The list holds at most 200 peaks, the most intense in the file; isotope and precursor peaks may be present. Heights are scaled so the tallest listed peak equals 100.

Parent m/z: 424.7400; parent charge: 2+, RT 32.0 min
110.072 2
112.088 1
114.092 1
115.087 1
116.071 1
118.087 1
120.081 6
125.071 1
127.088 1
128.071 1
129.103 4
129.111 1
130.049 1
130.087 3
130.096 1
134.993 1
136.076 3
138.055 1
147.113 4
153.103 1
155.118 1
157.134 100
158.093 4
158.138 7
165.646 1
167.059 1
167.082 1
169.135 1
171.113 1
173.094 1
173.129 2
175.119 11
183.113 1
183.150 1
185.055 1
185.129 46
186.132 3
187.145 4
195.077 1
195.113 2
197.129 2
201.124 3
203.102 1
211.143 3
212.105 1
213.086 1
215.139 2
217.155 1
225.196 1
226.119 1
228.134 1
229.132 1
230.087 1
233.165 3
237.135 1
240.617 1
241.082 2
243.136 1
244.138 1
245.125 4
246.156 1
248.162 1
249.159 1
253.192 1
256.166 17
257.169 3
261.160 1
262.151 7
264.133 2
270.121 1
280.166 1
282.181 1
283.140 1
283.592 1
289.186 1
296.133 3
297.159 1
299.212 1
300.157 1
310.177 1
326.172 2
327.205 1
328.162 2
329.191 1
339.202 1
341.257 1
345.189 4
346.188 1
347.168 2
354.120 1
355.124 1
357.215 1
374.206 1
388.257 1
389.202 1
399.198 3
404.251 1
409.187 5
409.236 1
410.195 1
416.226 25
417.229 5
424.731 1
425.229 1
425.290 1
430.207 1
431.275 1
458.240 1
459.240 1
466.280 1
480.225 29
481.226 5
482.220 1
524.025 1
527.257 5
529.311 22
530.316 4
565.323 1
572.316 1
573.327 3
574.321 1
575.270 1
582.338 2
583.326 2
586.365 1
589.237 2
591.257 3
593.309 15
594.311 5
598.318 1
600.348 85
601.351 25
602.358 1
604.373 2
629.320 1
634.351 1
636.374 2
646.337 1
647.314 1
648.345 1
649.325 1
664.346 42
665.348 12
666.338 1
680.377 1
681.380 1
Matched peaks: 175.119 -> y1 +R | 262.151 -> y2 +S | 409.187 -> y3 +M[Oxidation] | 480.225 -> y4 +A | 240.617 -> y4 2+ | 593.309 -> y5 +L | 297.159 -> y5 2+ | 664.346 -> y6 +A | 185.129 -> b2 +AI | 256.166 -> b3 +A | 158.093 -> y1-NH3 | 244.138 -> y2-H2O | 245.125 -> y2-NH3 | 345.189 -> y3-CH4SO | 529.311 -> y5-CH4SO | 600.348 -> y6-CH4SO | 646.337 -> y6-H2O | 647.314 -> y6-NH3 | 157.134 -> a2 | 416.226 -> prec-NH3 2+ | 112.088 -> Imm-R-NH3 | 158.138 -> a2 13C | 186.132 -> b2 13C | 257.169 -> b3 13C | 481.226 -> y4 13C | 530.316 -> y5-CH4SO 13C | 594.311 -> y5 13C | 601.351 -> y6-CH4SO 13C | 602.358 -> y6-CH4SO 13C2 | 665.348 -> y6 13C
Proposed sequence: AIALAM[Oxidation]SR - probable, 90%
PTMs: oxidation on M6
Chemical formula: C35H65N11O11S
Precursor error: +8.1 ppm
Share of listed intensity explained: 78%
Protein match: Proteasome subunit beta type-9 (PSMB9, P28065)
Location: 178-185
Species: Homo sapiens

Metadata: The biological material was derived from Homo sapiens. For these spectra the fragmentation method was HCD.